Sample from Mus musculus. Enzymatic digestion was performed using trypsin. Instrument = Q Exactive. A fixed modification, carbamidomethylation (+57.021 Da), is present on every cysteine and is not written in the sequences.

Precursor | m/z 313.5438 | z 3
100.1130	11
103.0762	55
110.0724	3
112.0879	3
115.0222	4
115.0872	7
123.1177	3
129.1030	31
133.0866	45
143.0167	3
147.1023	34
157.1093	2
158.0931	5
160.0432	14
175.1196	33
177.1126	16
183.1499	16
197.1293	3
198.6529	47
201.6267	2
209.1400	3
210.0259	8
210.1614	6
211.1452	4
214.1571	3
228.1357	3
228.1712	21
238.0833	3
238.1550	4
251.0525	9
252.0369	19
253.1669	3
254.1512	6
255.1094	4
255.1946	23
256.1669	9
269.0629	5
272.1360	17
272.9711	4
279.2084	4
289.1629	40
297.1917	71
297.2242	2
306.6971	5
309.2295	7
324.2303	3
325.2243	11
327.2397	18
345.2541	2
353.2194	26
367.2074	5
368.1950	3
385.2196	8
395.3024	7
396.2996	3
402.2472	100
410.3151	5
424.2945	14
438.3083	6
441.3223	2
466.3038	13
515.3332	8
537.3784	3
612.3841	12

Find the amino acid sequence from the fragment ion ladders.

Precursor record: m/z 313.5438 | charge 3+ | neutral mass 937.610 Da.

y series, C-terminal residue first, counted from water plus a proton (19.018):
y1 175.1196: +156.1018 = R
y2 289.1629: +114.0433 = N
y3 402.2472: +113.0843 = L/I
y4 515.3332: +113.0860 = L/I
y5 612.3841: +97.0509 = P
Final y -> MH+: 326.23 = a gap that this step does not resolve

b-ion ladder, read starting at the N-terminus, from a single proton (1.007):
b2 228.1712: +227.1639 = a gap consistent with K + V
b3 327.2397: +99.0685 = V
b4 424.2945: +97.0548 = P
b5 537.3784: +113.0839 = L/I
Step from the last b ion to MH+ less water: 383.23 = a gap that this step does not resolve

Result: (227.1639 Da)VPLLNR, incomplete where a mass is shown. Each L may be isoleucine.

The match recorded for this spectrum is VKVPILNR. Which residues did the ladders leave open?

- VK: calculated 227.163, observed 227.1639
The whole peptide comes to 937.607 Da, against 937.610 measured.

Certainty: almost certain, 99%
Matched peaks:
112.0879 imm(R-NH3)
157.1093 y1-H2O
158.0931 y1-NH3
175.1196 y1
201.6267 y3 2+
210.1614 b2-H2O
211.1452 b2-NH3
228.1712 b2
272.1360 y2-NH3
289.1629 y2
306.6971 y5 2+
309.2295 b3-H2O
324.2303 int. PIL
325.2243 int. KVP
327.2397 b3
385.2196 y3-NH3
396.2996 a4
402.2472 y3
424.2945 b4
438.3083 int. KVPI
515.3332 y4
537.3784 b5
612.3841 y5